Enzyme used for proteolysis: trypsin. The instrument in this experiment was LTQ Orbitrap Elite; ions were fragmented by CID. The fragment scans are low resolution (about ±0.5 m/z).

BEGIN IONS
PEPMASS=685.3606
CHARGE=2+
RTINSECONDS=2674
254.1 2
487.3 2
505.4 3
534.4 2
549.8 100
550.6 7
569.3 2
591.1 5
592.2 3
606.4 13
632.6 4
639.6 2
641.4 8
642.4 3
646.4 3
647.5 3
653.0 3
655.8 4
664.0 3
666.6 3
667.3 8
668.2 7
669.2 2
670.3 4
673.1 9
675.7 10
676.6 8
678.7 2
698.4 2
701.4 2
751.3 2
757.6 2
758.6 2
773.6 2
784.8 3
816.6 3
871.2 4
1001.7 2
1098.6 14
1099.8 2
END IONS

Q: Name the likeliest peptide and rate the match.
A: ASIPNADDVVAAAR (0.99)

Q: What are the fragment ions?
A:
y11++: 549.8
y11: 1098.6
y12++: 606.4
y8: 816.6
b3-H2O: 254.1
y10: 1001.7
y7: 701.4
y11 13C: 1099.8
y5: 487.3